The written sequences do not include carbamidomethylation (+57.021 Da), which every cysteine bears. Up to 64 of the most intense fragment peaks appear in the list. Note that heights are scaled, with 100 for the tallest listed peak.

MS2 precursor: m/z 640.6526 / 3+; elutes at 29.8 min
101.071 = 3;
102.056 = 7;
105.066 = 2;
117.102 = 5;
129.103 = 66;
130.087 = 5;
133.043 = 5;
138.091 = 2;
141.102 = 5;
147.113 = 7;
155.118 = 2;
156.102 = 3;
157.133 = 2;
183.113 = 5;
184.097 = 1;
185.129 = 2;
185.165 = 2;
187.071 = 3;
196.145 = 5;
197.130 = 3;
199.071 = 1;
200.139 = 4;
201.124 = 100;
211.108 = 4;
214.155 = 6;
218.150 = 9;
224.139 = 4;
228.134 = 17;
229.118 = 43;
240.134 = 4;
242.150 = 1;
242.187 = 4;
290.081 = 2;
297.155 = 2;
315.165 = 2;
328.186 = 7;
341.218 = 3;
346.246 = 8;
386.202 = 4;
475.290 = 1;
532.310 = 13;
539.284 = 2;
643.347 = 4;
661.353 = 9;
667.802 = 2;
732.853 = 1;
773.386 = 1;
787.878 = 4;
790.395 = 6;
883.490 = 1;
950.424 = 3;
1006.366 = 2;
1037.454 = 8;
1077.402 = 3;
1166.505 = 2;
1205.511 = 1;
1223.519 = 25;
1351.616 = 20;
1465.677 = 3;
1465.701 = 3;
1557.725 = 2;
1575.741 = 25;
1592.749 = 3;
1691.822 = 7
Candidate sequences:
  DLVQLKGESCEEGEKAK	99%
Molecular formula: C79H134N22O31S | Calculated mass: 1918.9306 Da | Error: +2.8 ppm | Matched intensity: 87% | Protein: Putative peptidase (ygeY, A0A0B7GUD4) | Residues: 26-42 | Order not shown by the fragments: D1-L2
Marked peaks: 101.07 [imm(Q)]; 102.06 [imm(E)]; 129.10 [y1-H2O]; 130.09 [y1-NH3]; 133.04 [imm(C(cam))]; 147.11 [y1]; 187.07 [int GE]; 200.14 [y2-H2O]; 201.12 [a2]; 211.11 [b2-H2O]; 214.16 [int QL-CO]; 218.15 [y2]; 228.13 [int VQ]; 229.12 [b2]; 242.15 [int QL]; 242.19 [int LK]; 290.08 [int CE]; 297.16 [int KGE-H2O]; 315.17 [int KGE]; 328.19 [b3]; 341.22 [int LVQ]; 346.25 [y3]; 386.20 [int GEKA]; 475.29 [y4]; 532.31 [y5]; 643.35 [y6-H2O]; 661.35 [y6]; 667.80 [y12-NH3++]; 732.85 [y13++]; 787.88 [y14-H2O++]; 790.40 [y7]; 883.49 [b8]; 950.42 [y8]; 1037.45 [y9]; 1166.51 [y10]; 1205.51 [y11-H2O]; 1223.52 [y11]; 1351.62 [y12]; 1575.74 [y14-NH3]; 1592.75 [y14]; 1691.82 [y15]

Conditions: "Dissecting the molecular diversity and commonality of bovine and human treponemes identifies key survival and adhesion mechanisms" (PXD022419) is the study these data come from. Conditions of this sample: material: cell pellet. Digestion was done with trypsin. Tandem mass spectra were obtained on Q Exactive.